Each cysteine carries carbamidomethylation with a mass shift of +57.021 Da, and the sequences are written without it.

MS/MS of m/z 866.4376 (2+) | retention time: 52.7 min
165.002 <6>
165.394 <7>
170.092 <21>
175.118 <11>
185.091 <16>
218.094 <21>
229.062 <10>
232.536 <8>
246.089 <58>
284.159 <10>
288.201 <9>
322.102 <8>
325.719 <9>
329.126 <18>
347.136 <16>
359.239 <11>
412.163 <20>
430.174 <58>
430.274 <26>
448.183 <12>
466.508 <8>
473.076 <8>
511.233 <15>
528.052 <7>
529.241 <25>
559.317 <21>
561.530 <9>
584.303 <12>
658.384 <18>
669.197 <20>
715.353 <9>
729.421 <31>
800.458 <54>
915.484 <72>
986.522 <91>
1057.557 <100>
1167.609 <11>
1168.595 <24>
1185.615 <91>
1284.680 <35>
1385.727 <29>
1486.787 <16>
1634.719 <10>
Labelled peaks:
| m/z | ion |
|---|---|
| 175.118 | y1 +R |
| 288.201 | y2 +I |
| 359.239 | y3 +A |
| 430.274 | y4 +A |
| 559.317 | y5 +E |
| 658.384 | y6 +V |
| 729.421 | y7 +A |
| 800.458 | y8 +A |
| 915.484 | y9 +D |
| 986.522 | y10 +A |
| 1057.557 | y11 +A |
| 1185.615 | y12 +Q |
| 1284.680 | y13 +V |
| 1385.727 | y14 +T |
| 1486.787 | y15 +T |
| 246.089 | b2 +NM |
| 347.136 | b3 +T |
| 448.183 | b4 +T |
| 1167.609 | y12-H2O |
| 1168.595 | y12-NH3 |
| 584.303 | y12-H2O++ |
| 229.062 | b2-NH3 |
| 329.126 | b3-H2O |
| 430.174 | b4-H2O |
| 529.241 | b5-H2O |
| 218.094 | a2 |
Ranked matches:
* NMTTVQAADAAVEAAIR	confident
Mods: none; Chemical formula: C71H122N22O26S; Theoretical neutral mass: 1730.8621 Da; Precursor mass error: -0.9 ppm; Explained intensity: 82%; Bond coverage: 15 of 16; Protein: Methanol:N,N-dimethyl-4-nitrosoaniline oxidoreductase (MSMEI_6081, I7GAD7); Residues: 327-343; Species: Mycolicibacterium smegmatis; Observed mass: 1730.861 Da; Order not fixed by the main ion series: N1-M2

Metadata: The sample was obtained from Mycolicibacterium smegmatis. Conditions of this sample: material: cells; genotype: ApeB-FLAG; treatment: anhydrotetracycline induction; dose: 10 ng/mL anhydrotetracycline; time: stationary phase (24 h); medium: Middlebrook 7H9 with 0.2% glycerol and 0.05% Tween 80; extract: anti-FLAG immunoprecipitation eluate. The digest was prepared with trypsin. The mass spectrometer used was Orbitrap Fusion Lumos, with HCD as the fragmentation method.